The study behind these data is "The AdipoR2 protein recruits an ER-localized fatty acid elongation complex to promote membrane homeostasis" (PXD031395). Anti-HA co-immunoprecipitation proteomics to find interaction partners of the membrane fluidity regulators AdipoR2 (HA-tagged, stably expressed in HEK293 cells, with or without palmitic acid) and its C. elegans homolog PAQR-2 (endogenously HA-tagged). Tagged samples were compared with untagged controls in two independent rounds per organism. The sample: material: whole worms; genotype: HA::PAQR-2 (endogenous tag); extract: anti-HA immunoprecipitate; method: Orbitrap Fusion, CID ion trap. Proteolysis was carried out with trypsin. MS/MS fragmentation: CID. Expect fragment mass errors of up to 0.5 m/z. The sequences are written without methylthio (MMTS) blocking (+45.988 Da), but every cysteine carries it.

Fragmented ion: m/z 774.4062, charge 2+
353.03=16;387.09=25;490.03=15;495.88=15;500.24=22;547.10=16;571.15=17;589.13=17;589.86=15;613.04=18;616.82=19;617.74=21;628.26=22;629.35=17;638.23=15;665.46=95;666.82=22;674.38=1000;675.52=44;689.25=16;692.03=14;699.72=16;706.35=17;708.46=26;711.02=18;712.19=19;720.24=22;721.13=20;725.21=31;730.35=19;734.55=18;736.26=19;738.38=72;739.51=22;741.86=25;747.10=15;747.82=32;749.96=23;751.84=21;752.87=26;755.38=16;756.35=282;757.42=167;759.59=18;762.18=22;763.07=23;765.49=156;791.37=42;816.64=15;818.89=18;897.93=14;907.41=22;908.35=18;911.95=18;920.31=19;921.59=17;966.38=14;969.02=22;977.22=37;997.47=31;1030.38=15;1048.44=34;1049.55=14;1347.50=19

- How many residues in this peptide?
  It contains 14 residues.

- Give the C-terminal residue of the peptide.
  R, arginine.

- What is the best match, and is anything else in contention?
  VTPDSAGEYQIVIR, secure

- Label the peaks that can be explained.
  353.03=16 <?>;387.09=25 <y3>;490.03=15 <?>;495.88=15 <?>;500.24=22 <?>;547.10=16 <?>;571.15=17 <?>;589.13=17 <?>;589.86=15 <?>;613.04=18 <?>;616.82=19 <?>;617.74=21 <?>;628.26=22 <?>;629.35=17 <?>;638.23=15 <?>;665.46=95 <y12-H2O++>;666.82=22 <?>;674.38=1000 <y12++>;675.52=44 <?>;689.25=16 <?>;692.03=14 <?>;699.72=16 <?>;706.35=17 <?>;708.46=26 <?>;711.02=18 <?>;712.19=19 <?>;720.24=22 <?>;721.13=20 <?>;725.21=31 <?>;730.35=19 <?>;734.55=18 <?>;736.26=19 <?>;738.38=72 <?>;739.51=22 <?>;741.86=25 <?>;747.10=15 <?>;747.82=32 <?>;749.96=23 <?>;751.84=21 <?>;752.87=26 <?>;755.38=16 <?>;756.35=282 <?>;757.42=167 <?>;759.59=18 <?>;762.18=22 <?>;763.07=23 <?>;765.49=156 <p-H2O++>;791.37=42 <y6>;816.64=15 <?>;818.89=18 <?>;897.93=14 <?>;907.41=22 <?>;908.35=18 <?>;911.95=18 <?>;920.31=19 <?>;921.59=17 <?>;966.38=14 <?>;969.02=22 <?>;977.22=37 <?>;997.47=31 <?>;1030.38=15 <?>;1048.44=34 <?>;1049.55=14 <?>;1347.50=19 <?>